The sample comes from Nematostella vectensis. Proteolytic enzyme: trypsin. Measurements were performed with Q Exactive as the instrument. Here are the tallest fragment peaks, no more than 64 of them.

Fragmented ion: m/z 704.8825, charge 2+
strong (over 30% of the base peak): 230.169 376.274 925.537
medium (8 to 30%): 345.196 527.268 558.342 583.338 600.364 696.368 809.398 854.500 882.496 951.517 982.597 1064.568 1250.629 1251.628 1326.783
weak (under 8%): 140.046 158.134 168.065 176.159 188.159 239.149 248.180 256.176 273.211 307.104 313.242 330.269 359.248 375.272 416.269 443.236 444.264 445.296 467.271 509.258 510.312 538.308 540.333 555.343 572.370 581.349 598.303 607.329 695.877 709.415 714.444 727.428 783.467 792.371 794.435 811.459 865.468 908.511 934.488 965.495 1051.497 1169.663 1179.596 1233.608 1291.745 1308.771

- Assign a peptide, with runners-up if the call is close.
  1. (tmt)-DVRPNAC(triox)K(tmt), strong

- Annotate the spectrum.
  intact tag = 230.169, int. VR = 256.176, b1 = 345.196, y1-NH3 = 359.248, y1 = 376.274, a2 = 416.269, b2 = 444.264, int. VRPN = 467.271, y2-H2O = 509.258, y2 = 527.268, a3 = 572.370, b3-NH3 = 583.338, y3 = 598.303, b3 = 600.364, p-H2O²⁺ = 695.877, p-NH3²⁺ = 696.368, a5 = 783.467, y5-NH3 = 792.371, b5-NH3 = 794.435, y5 = 809.398, b5 = 811.459, a6 = 854.500, b6-NH3 = 865.468, b6 = 882.496, y6 = 965.495, y7 = 1064.568

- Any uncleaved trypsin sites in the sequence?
  No.

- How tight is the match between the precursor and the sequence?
  The error is -2.9 ppm, given a calculated m/z of 704.8846.

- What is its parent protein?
  ShKT domain-containing protein (NEMVEDRAFT_v1g241092, A7RW24), residues 35 to 42.